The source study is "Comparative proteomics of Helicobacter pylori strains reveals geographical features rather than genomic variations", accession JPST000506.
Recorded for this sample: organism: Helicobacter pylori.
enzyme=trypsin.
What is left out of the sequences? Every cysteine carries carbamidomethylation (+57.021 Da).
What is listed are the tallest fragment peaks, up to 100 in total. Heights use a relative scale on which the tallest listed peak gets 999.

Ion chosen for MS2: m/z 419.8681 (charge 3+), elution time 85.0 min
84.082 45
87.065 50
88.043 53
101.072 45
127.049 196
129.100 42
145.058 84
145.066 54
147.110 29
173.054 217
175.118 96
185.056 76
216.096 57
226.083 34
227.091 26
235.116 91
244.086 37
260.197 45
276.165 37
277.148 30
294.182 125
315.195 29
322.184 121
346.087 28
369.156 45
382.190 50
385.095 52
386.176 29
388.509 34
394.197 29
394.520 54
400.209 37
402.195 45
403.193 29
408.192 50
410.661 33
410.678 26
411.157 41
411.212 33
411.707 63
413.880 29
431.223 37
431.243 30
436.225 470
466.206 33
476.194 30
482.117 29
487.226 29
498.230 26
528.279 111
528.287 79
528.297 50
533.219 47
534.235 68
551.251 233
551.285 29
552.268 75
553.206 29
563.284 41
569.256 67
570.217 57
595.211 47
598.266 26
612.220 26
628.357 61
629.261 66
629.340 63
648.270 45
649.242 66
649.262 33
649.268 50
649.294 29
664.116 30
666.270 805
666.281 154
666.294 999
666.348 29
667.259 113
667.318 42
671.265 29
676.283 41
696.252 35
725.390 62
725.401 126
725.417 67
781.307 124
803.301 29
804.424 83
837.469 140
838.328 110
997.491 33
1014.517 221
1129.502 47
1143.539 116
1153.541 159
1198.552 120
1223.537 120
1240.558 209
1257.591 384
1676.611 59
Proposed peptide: NENRDTPHFK
Conf.: 90%
Other candidates: none
Modified residues: none
Calculated monoisotopic mass: 1256.5898 Da
Precursor error: -5.8 ppm
Matched intensity: 15%
Backbone bonds with an ion: 7 of 9
Precursor neutral mass: 1256.582 Da
Order not fixed by the main ion series: N3-D5
Fragment assignments: 1257.591 precursor, 1014.517 y8, 294.182 y2, 1143.539 y9, 629.261 b5, 629.340 y5, 216.096 a2, 528.297 y4, 84.082 immonium K-17, 563.284 y9-18^2, 226.083 b2-18, 997.491 y8-17, 431.243 y3, 147.110 y1